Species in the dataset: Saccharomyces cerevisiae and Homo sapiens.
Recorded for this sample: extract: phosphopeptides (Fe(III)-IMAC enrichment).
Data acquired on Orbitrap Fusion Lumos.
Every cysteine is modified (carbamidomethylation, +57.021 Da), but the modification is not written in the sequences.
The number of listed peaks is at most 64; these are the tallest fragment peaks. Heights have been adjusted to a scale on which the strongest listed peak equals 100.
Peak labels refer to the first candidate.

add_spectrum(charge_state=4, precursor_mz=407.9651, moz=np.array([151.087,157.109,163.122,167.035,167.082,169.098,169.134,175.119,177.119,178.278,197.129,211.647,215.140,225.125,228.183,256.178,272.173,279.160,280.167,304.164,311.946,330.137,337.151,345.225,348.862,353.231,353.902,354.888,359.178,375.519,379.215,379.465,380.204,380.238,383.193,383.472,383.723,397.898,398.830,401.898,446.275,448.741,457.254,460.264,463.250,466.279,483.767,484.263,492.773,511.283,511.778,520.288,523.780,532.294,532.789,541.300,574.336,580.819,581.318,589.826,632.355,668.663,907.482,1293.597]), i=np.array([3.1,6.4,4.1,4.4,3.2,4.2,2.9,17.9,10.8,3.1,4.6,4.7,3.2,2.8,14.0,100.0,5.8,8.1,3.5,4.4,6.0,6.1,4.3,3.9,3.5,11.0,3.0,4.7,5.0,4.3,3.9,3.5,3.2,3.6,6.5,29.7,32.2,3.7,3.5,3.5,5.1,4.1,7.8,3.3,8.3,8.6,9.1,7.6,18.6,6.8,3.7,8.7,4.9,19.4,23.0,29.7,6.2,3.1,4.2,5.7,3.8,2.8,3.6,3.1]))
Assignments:
157.11,y1-H2O
169.10,internal-PA
169.13,internal-VP-CO
175.12,y1
177.12,b3++
197.13,internal-VP
228.18,a2
256.18,b2
304.16,y2
353.23,b3
383.47,p-H3PO4++++
383.72,p-H3PO4++++ iso1
457.25,y7-H3PO4++
460.26,y3
492.77,y8-H3PO4++
541.30,y9-H3PO4++
589.83,y10-H3PO4++
Leading candidate: RVPPPALS[Phospho]RDRER (99%)
Mods: phosphorylation on S8; Intensity explained: 54%; Backbone bonds with an ion: 5 of 12; Measured neutral mass: 1627.831 Da